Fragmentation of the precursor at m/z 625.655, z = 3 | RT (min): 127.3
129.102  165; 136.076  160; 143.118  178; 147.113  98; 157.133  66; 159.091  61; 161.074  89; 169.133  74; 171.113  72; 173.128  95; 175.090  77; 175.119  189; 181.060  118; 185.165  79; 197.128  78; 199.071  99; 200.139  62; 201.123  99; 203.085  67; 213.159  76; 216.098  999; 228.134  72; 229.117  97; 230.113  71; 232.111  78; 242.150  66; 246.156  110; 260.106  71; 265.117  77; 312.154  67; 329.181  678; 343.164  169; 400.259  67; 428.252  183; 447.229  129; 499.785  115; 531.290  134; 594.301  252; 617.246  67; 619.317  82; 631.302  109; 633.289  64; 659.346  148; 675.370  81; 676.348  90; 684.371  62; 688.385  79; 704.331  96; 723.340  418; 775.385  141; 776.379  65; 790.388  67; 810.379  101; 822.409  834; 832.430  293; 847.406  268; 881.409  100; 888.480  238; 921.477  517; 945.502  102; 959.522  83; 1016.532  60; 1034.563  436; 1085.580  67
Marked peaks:
mz,ion
143.118,a1+
171.113,b1+
175.119,y1+
200.139,a2+
228.134,b2+
343.164,b3+
531.290,y4+
659.346,y5+
676.348,b6+
790.388,y6+
832.430,b8+
847.406,y7+
1085.580,b11+
Best match: (+57.02)-LGDHPVVGPVGMQELNR, probability 0.70; alternatively LGDH(+57.02)PVVGPVGMQELNR, probability 0.05
The peaks do not settle the modification site.

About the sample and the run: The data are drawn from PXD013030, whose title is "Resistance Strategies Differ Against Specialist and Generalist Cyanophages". Experimental condition: organism: Synechococcus; treatment: cyanophage infection. The proteins were cleaved with trypsin. Acquisition: HCD on Q Exactive.